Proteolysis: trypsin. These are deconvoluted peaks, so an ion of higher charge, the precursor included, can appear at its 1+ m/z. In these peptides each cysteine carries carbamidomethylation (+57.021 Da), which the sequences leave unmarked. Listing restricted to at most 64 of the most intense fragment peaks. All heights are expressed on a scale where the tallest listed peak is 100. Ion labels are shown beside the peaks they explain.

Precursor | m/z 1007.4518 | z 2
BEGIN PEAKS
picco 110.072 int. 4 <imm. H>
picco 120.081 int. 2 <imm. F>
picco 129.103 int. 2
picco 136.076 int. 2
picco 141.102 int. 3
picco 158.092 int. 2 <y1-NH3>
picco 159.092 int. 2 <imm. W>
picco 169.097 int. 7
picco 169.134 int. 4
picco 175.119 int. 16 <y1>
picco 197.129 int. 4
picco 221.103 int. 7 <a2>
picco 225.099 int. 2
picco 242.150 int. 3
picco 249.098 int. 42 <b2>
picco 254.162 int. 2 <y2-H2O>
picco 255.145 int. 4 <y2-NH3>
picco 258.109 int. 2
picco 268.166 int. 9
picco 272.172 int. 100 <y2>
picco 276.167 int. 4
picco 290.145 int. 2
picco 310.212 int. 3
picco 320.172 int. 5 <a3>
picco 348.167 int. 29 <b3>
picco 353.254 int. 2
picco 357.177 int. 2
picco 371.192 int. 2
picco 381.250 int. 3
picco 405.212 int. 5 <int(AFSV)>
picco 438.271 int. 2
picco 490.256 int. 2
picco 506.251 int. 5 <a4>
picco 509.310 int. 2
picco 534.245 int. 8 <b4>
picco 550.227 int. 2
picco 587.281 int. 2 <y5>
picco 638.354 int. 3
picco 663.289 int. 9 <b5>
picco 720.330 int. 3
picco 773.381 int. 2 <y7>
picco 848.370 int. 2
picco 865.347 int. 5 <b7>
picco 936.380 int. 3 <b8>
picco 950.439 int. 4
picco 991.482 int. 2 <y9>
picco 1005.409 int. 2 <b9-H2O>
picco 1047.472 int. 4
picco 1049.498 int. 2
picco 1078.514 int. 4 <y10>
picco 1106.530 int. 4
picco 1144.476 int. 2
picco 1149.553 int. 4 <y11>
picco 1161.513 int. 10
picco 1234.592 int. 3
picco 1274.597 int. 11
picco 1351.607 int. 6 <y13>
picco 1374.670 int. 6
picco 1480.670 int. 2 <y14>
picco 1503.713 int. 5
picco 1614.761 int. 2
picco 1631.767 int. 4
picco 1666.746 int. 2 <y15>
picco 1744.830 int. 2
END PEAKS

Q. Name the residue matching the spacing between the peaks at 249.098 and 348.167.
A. The residue matching the gap of 99.069 is valine (V), residue mass 99.068.

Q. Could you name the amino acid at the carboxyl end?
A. Arginine, symbol R.

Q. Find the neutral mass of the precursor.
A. Using (m/z − 1.00728) × 2, the mass is 2012.889 Da.

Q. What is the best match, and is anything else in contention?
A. (pyro)-QHVWESDASAFSVAEDPR
Assignment confidence: 0.99

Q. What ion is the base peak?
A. The ion y2 accounts for m/z 272.172: the last 2 residues (PR), charge 1+.